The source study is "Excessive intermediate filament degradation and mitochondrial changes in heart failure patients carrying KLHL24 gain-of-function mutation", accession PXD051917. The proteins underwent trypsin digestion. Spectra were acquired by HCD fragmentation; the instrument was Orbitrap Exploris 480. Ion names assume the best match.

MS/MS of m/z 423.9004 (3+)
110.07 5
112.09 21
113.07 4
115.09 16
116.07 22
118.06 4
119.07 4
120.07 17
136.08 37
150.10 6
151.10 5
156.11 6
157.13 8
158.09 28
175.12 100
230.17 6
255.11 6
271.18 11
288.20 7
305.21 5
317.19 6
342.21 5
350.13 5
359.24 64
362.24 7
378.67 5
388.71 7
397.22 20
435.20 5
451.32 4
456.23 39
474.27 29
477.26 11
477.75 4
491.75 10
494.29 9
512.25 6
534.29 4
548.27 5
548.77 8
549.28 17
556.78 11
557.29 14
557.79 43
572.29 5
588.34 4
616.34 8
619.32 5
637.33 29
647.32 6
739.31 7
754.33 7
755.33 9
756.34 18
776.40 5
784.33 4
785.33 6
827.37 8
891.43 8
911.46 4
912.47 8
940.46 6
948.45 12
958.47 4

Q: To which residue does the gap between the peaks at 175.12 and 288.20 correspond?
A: Spacing 113.08 -> leucine or isoleucine (L/I), residue mass 113.08.

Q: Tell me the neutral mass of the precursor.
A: Subtract 1.00728 from the m/z and multiply the result by 3: 1268.679 Da.

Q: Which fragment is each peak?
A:
mz,ion
175.12,y1 +R
288.20,y2 +L
359.24,y3 +A
474.27,y4 +D
637.33,y5 +Y
397.22,y6++ +R
362.24,b1 +(+304.21)-G
477.26,b2 +D
317.19,b3++ +R
911.46,b5 +YD
456.23,b5++
491.75,b6++ +A
158.09,y1-NH3
271.18,y2-NH3
342.21,y3-NH3
619.32,y5-H2O
776.40,y6-NH3
388.71,y6-NH3++
891.43,y7-NH3
616.34,b3-NH3
350.13,YDA internal
435.20,DRY internal
112.09,Imm-R-NH3
136.08,Imm-Y
305.21,whole tag

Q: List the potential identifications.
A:
  (+304.21)-GDRYDALR [99%]

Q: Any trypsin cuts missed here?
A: It contains 1, located after R3.

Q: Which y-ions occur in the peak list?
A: y1, y2, y3, y4, y5 and y6.